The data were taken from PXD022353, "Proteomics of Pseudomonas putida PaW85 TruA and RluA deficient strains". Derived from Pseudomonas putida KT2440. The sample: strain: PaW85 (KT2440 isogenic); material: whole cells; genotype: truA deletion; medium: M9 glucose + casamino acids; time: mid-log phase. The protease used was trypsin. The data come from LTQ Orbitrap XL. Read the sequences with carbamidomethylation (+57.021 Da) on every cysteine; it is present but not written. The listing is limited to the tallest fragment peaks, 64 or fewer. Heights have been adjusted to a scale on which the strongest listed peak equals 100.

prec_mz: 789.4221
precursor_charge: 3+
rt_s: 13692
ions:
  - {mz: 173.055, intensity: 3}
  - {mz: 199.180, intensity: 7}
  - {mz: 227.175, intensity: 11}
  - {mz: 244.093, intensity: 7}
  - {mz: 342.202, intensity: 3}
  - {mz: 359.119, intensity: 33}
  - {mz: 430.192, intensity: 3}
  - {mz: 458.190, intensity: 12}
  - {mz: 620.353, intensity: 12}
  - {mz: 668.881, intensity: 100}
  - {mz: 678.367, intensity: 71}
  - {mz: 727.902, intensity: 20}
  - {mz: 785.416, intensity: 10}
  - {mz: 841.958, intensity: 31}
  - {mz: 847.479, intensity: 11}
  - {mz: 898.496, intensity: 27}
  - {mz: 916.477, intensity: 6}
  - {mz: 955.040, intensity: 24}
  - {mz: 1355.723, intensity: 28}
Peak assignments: [(173.06, "b2+"), (199.18, "int(LL-CO)"), (227.18, "int(LL)"), (244.09, "b3+"), (342.20, "int(LLD)"), (359.12, "b4+"), (430.19, "a5+"), (458.19, "b5+"), (678.37, "y13++"), (727.90, "y14++"), (785.42, "y15++"), (841.96, "y16++"), (898.50, "y17++"), (955.04, "y18++"), (1355.72, "y13+")]
ID: DGADVLLLDVPQASKDLDALAAR
ID confidence: 90%
Next best: none
Formula: C102H172N28O36
Source protein: 3-oxoacyl-(Acyl-carrier-protein) reductase (PP_0581, Q88QB3)
Taxon: Pseudomonas putida